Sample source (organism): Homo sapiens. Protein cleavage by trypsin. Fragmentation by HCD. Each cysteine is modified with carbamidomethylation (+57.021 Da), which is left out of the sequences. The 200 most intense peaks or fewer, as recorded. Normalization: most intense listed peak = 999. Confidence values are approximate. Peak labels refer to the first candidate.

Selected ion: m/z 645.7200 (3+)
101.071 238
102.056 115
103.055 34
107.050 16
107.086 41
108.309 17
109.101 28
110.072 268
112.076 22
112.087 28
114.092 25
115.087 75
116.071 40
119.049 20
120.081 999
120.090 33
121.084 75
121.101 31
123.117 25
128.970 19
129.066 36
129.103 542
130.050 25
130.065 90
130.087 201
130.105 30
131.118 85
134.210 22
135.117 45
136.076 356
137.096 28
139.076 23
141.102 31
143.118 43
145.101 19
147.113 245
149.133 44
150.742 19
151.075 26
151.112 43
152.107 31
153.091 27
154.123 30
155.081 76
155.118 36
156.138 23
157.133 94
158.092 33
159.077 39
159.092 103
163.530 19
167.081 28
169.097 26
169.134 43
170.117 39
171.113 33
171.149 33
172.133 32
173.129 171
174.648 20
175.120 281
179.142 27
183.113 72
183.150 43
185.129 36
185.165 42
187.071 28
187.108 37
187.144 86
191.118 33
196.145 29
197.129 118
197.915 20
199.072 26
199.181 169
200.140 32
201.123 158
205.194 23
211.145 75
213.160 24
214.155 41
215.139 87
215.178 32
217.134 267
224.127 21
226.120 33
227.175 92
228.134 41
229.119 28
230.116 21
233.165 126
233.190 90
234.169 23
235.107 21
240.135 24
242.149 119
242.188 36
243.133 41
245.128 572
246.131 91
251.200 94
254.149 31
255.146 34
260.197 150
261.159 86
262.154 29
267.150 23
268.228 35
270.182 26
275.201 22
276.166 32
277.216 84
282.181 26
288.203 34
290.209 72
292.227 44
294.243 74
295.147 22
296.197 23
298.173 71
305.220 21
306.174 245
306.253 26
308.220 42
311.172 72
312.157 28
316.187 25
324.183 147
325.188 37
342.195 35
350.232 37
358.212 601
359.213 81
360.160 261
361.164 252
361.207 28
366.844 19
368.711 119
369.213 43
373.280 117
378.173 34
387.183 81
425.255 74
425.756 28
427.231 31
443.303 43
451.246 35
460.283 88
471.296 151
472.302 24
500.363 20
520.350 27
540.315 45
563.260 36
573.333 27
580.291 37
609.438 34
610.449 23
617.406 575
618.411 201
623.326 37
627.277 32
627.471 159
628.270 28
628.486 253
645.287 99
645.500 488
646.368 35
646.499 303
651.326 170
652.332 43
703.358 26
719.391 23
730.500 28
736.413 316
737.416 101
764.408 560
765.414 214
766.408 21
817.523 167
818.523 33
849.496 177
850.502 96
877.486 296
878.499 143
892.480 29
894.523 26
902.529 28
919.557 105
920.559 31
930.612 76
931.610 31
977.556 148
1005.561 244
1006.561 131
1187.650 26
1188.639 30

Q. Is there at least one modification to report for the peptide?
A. No reportable modification.

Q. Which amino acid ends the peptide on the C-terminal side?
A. K, lysine.

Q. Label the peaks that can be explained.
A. 147.113 (y1 +K), 260.197 (y2 +L), 373.280 (y3 +L), 187.144 (y3++), 520.350 (y4 +F), 617.406 (y5 +P), 730.500 (y6 +I), 817.523 (y7 +S), 930.612 (y8 +I), 295.147 (b2 +FF), 451.246 (b3 +R), 580.291 (b4 +E), 651.326 (b5 +A), 764.408 (b6 +L), 877.486 (b7 +L), 1005.561 (b8 +Q), 129.103 (y1-H2O), 130.087 (y1-NH3), 242.188 (y2-H2O), 563.260 (b4-NH3), 1187.650 (b10-H2O), 1188.639 (b10-NH3), 267.150 (a2), 736.413 (a6), 849.496 (a7), 977.556 (a8), 358.212 (internal IPF), 471.296 (internal IPFL), 101.071 (Q immonium), 102.056 (E immonium), 112.087 (R-NH3 immonium), 120.081 (F immonium), 121.084 (F immonium isotope), 359.213 (internal IPF isotope), 472.302 (internal IPFL isotope), 618.411 (y5 isotope), 652.332 (b5 isotope), 737.416 (a6 isotope), 765.414 (b6 isotope), 818.523 (y7 isotope), 850.502 (a7 isotope), 931.610 (y8 isotope), 1006.561 (b8 isotope)

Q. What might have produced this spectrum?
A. FFREALLQISIPFLLK 0.99

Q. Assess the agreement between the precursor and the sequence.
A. Theory gives m/z 645.7204; the error is then -0.6 ppm.

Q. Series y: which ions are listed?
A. y1, y2, y3, y4, y5, y6, y7 and y8.